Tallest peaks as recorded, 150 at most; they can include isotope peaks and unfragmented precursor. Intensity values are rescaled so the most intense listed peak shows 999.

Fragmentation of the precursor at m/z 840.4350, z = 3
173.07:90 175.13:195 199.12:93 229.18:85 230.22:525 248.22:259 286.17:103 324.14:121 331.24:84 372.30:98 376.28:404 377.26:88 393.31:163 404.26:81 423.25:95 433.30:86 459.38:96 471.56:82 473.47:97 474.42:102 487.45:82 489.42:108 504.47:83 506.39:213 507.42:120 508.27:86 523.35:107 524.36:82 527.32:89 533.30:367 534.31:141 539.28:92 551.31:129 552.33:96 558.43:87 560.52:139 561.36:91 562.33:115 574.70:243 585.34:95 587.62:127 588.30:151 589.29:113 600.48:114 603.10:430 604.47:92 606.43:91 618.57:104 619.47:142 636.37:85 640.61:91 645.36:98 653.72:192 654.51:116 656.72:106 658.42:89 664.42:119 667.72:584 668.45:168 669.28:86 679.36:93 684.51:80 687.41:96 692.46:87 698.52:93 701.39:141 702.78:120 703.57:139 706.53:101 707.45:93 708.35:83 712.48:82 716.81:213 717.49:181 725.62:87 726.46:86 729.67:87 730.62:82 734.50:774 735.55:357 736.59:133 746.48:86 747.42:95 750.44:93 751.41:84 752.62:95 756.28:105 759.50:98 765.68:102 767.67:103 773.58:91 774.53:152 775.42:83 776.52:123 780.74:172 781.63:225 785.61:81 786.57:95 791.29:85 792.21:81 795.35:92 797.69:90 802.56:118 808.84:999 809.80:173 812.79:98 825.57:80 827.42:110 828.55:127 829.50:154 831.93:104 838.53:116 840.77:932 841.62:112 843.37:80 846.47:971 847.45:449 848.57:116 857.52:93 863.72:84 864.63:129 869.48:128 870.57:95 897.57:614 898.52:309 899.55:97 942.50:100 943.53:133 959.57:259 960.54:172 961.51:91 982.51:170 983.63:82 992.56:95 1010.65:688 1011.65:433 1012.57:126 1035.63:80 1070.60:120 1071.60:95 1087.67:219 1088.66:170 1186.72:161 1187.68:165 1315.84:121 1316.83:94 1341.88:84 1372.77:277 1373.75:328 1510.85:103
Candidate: [TMT6plex]-YLLDYLHGEVQIPTDEQTR (prob. 0.99)
Theoretical neutral mass: 2518.2907 Da; Matched intensity: 33%; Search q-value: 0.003; Protein: BTB/POZ domain-containing protein KCTD18 (KCTD18, Q6PI47)
Matched peaks:
175.13 → y1
393.31 → b1
404.26 → y3
506.39 → b2
533.30 → y4
534.31 → y4 isotope
603.10 → b8 2+
619.47 → b3
658.42 → y11 2+ or b9-H2O 2+
667.72 → b9 2+
734.50 → b4
735.55 → b4 isotope
846.47 → y7
847.45 → y7 isotope
897.57 → b5
898.52 → b5 isotope
959.57 → y8
960.54 → y8 isotope
1010.65 → b6
1011.65 → b6 isotope
1087.67 → y9
1088.66 → y9 isotope
1186.72 → y10 or b8-H2O
1372.77 → y12

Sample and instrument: The sample was prepared from Homo sapiens. Digestion: trypsin. The fragmentation method was HCD, and the measurements were made on Orbitrap Fusion. Low-resolution MS/MS; allow 0.5 m/z on fragment masses.